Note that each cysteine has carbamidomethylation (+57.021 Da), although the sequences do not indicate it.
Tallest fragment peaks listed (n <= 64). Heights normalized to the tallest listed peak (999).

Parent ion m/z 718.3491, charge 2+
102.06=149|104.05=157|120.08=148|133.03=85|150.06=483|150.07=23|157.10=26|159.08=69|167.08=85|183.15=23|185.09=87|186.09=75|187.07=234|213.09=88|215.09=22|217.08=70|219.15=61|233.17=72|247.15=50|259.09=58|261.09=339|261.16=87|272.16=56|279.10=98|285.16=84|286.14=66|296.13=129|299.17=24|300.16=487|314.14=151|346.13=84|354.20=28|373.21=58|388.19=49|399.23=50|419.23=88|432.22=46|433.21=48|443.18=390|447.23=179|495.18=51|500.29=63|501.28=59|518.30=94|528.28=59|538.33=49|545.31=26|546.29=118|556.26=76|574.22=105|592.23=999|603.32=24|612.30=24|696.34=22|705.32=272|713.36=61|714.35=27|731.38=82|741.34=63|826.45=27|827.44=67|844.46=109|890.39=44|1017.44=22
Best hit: GELFVGQLPSEEM
Assignment confidence: 99%
Mods: none
Calculated mass: 1434.6701 Da
Precursor error: +9.4 ppm
Matched intensity: 85%
Precursor neutral mass: 1434.684 Da
Stretches of unproven order: G1-E2, S10-E11
Assignments:
y(1): 150.06
y(2): 279.10
y(4): 495.18
y(5): 592.23
y(6): 705.32
y(8): 890.39
b(2): 187.07
b(3): 300.16
b(4): 447.23
b(5): 546.29
b(6): 603.32
b(7): 731.38
b(8): 844.46
y(2)-H2O: 261.09
y(5)-H2O: 574.22
b(7)-NH3: 714.35
b(8)-H2O: 826.45
b(8)-NH3: 827.44
a(2): 159.08
a(3): 272.16
a(4): 419.23
a(5): 518.30
int VG: 157.10
int PS-H2O: 167.08
int PS: 185.09
int GQ: 186.09
int SE: 217.08
int FV-CO: 219.15
int LF-CO: 233.17
int FV: 247.15
int EE: 259.09
int LF: 261.16
int VGQ: 285.16
int PSE-H2O: 296.13
int GQL: 299.17
int PSE: 314.14
int SEE: 346.13
int FVGQ: 432.22
int PSEE: 443.18
immonium E: 102.06
immonium M: 104.05
immonium F: 120.08

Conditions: Organism(s): Homo sapiens. Recorded for this sample: method: Q Exactive, LC-MS/MS. Fragmentation was carried out by HCD.